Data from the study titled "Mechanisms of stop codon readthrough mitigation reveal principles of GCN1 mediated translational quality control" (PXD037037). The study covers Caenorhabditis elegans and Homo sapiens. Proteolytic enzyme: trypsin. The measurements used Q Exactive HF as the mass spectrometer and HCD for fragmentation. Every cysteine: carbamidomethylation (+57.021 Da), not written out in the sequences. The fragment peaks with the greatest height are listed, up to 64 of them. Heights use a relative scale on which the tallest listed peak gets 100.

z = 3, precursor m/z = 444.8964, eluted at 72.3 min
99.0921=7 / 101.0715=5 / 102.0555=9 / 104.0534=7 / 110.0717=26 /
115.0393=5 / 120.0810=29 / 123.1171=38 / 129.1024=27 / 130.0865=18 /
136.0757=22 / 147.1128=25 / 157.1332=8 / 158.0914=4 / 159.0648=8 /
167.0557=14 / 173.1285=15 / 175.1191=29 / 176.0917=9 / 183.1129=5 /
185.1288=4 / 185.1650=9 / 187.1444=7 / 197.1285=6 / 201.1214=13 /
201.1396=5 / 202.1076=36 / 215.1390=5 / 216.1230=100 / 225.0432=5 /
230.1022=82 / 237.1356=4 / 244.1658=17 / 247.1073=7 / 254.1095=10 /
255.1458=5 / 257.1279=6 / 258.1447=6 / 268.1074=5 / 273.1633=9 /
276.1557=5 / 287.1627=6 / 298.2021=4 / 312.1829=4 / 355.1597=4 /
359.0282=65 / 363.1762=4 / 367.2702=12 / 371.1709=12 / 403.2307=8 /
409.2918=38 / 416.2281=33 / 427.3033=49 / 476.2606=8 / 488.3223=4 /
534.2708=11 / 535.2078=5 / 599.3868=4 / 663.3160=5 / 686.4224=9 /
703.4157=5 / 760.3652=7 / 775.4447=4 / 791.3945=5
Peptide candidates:
  APHGIPPEMLDR (prob. 90%)
Elemental formula: C58H93N17O17S
Matched intensity: 13%
Backbone bonds with an ion: 7 of 11
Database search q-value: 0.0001
Precursor neutral mass: 1331.667 Da
Order not fixed by the main ion series: A1-G4, L10-D11
Marked peaks:
102.0555 → immonium E
104.0534 → immonium M
110.0717 → immonium H
158.0914 → y1-NH3
175.1191 → y1
287.1627 → b6²⁺
363.1762 → b4
403.2307 → y3
476.2606 → b5
534.2708 → y4
663.3160 → y5
760.3652 → y6